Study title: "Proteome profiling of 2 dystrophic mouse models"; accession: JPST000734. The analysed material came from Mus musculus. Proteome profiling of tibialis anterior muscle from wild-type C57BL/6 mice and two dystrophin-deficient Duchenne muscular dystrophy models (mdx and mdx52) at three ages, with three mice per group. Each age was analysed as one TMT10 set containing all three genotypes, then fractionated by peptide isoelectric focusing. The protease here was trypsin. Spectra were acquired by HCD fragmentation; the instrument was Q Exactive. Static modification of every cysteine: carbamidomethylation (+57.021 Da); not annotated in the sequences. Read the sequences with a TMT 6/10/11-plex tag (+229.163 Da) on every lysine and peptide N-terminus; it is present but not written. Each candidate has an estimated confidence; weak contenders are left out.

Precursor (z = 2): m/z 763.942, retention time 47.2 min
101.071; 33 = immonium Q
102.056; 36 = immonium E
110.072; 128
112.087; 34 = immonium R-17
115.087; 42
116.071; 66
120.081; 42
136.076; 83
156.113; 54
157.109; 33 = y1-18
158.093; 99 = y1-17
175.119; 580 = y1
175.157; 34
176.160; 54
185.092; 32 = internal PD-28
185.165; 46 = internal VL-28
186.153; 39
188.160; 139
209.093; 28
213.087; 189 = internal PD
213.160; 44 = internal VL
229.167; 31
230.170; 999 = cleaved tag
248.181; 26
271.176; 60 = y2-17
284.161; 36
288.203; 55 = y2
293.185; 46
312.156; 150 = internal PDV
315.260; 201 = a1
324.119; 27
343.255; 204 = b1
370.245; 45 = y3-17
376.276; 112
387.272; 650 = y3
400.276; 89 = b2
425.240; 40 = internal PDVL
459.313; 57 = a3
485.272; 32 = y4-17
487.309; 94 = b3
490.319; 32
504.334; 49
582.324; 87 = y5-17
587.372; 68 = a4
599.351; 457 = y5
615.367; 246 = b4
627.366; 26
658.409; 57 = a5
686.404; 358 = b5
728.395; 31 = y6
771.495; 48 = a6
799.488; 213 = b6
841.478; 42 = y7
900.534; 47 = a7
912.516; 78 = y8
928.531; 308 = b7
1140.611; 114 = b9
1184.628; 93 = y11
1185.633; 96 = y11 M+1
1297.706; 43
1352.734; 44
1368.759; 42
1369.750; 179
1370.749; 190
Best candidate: LGSQAIEPDVLR
Confidence in the match: 99%
Mods: only the fixed ones
Elemental formula: C64[13C]4H116N17[15N]O21
Share of listed intensity explained: 79%
Bond coverage: 10 of 11
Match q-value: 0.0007
Source protein: WD repeat- and FYVE domain-containing protein 4 (Wdfy4, E9Q2M9)
Taxon: Mus musculus